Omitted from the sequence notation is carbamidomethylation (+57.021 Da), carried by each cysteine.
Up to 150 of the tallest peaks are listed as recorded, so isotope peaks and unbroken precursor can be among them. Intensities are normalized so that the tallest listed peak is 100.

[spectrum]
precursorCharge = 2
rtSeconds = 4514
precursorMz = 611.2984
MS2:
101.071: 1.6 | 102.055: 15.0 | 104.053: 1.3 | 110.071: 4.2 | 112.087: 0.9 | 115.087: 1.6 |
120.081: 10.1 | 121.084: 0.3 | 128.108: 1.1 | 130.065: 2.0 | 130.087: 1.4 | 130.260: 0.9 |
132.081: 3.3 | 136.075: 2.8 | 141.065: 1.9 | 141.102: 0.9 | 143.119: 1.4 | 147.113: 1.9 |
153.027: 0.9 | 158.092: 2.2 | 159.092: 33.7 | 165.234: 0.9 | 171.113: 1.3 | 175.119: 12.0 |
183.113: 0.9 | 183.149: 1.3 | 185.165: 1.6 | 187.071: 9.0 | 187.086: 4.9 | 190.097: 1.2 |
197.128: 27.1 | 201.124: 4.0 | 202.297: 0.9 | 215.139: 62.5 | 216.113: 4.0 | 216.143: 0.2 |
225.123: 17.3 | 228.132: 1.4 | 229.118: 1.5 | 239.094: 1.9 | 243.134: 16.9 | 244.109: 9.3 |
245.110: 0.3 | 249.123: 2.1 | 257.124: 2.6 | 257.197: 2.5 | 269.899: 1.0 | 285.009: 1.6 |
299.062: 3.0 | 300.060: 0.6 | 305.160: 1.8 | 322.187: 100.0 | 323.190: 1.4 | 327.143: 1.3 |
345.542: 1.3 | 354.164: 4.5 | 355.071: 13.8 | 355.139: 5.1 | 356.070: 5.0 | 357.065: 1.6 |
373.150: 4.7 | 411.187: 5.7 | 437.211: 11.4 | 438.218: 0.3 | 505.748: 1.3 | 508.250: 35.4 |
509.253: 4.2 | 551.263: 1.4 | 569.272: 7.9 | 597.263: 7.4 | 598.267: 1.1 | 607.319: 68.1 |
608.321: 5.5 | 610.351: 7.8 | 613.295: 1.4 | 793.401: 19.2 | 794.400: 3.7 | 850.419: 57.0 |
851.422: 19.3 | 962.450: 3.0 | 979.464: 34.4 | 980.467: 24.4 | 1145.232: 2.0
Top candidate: ELEGWVADFR
ID confidence: 0.99
Modified residues: none; Monoisotopic mass: 1220.5826 Da; Mass error: -0.3 ppm; Matched intensity: 82%; Cleavages seen: 8 of 9; Organism: Drosophila melanogaster; Observed mass: 1220.582 Da
Fragment matches:
- 102.055: a1
- 112.087: immonium R-17
- 120.081: immonium F
- 121.084: immonium F isotope
- 143.119: VA-28 internal
- 158.092: y1-17
- 159.092: immonium W
- 171.113: VA internal
- 175.119: y1
- 187.071: EG internal
- 215.139: a2
- 216.113: GW-28 internal
- 216.143: a2 isotope
- 225.123: b2-18
- 243.134: b2
- 244.109: GW internal
- 245.110: GW internal isotope
- 305.160: y2-17
- 322.187: y2
- 323.190: y2 isotope
- 354.164: b3-18
- 355.139: EGW-18 internal
- 373.150: EGW internal
- 411.187: b4-18
- 437.211: y3
- 438.218: y3 isotope
- 508.250: y4
- 509.253: y4 isotope
- 597.263: b5-18
- 598.267: b5-18 isotope
- 607.319: y5
- 608.321: y5 isotope
- 793.401: y6
- 794.400: y6 isotope
- 850.419: y7
- 851.422: y7 isotope
- 979.464: y8
- 980.467: y8 isotope

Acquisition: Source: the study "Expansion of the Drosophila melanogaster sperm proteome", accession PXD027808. In terms of species, the sample is from Drosophila melanogaster. Experimental condition: strain: w1118; material: sperm from seminal vesicles; time: 7 days old; medium: cornmeal medium. Protein cleavage by trypsin. For these measurements the instrument was Q Exactive.